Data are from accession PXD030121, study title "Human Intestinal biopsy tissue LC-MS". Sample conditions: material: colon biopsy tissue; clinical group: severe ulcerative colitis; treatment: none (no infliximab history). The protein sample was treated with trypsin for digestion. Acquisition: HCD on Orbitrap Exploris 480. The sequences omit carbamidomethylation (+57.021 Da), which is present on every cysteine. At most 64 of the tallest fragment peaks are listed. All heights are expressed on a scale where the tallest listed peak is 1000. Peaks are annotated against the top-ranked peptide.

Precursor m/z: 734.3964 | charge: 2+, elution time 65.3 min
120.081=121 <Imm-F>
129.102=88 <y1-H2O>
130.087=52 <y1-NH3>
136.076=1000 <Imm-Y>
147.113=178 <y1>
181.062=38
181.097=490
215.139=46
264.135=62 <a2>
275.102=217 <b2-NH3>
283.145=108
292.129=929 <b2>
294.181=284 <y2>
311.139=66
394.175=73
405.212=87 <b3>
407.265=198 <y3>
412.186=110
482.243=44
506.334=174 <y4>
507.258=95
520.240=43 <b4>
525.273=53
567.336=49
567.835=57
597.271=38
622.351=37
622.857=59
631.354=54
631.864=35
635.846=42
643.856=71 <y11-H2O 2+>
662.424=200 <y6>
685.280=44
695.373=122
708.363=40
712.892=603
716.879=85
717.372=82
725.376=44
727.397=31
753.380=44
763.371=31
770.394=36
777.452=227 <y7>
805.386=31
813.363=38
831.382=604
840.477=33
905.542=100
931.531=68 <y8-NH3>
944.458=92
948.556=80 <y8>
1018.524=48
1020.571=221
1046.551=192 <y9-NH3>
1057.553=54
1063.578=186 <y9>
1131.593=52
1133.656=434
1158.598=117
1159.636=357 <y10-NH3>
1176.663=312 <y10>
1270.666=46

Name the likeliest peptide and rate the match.
YQLDK(+43.01)DGVVLFK, good

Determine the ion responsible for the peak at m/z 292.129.
The identity of the m/z 292.129 peak is b2: the first 2 residues (YQ), charge 1+.

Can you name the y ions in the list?
y1, y2, y3, y4, y6, y7, y8, y9 and y10.

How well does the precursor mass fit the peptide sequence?
The theoretical m/z is 734.3957, which gives an error of +0.9 ppm.